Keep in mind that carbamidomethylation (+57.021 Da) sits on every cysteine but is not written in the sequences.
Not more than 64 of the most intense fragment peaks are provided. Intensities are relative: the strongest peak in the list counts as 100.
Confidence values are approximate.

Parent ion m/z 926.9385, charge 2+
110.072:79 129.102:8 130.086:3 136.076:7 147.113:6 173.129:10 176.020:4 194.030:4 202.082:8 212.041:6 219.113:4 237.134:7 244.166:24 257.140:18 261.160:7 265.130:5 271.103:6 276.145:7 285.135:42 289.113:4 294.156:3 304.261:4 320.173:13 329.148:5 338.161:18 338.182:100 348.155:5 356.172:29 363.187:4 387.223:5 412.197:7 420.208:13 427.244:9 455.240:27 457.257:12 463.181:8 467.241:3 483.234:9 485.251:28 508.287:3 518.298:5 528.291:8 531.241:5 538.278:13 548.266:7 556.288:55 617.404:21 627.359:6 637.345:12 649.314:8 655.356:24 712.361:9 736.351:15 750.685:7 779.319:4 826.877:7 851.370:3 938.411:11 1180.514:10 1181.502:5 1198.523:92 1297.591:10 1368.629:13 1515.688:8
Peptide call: TVHFAVPYSDSTQGSEK
Conf.: 99%
Elemental formula: C81H121N21O29 | Error: -0.8 ppm | Intensity explained: 80% | Bonds covered: 13 of 16 | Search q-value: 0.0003 | Observed mass: 1851.862 Da | Order taken from the database: T1-V2, P7-Y8, S15-E16
Peak labels: y1 +K at 147.113, y3 +SE at 363.187, y4 +G at 420.208, y5 +Q at 548.266, y6 +T at 649.314, y7 +S at 736.351, y8 +D at 851.370, y9 +S at 938.411, y11 +PY at 1198.523, y12 +V at 1297.591, y13 +A at 1368.629, y14 +F at 1515.688, y15^2 +H at 826.877, b3 +TVH at 338.182, b4 +F at 485.251, b5 +A at 556.288, b6 +V at 655.356, y1-H2O at 129.102, y1-NH3 at 130.086, y5-NH3 at 531.241, y11-H2O at 1180.514, y11-NH3 at 1181.502, b3-H2O at 320.173, b4-H2O at 467.241, b5-H2O at 538.278, b6-H2O at 637.345, a2 at 173.129, a4 at 457.257, a5 at 528.291, a6 at 627.359, internal FA at 219.113, internal VH at 237.134, internal HF-CO at 257.140, internal HF at 285.135, internal PYS at 348.155, internal HFA at 356.172, internal VHFA at 455.240, internal PYSD at 463.181, H immonium at 110.072, Y immonium at 136.076

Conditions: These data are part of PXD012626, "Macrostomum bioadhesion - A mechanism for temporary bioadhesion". The specimen is from Macrostomum lignano. Conditions of this sample: strain: DV1. The digesting enzyme was trypsin. Acquisition details: instrument Q Exactive, fragmentation HCD.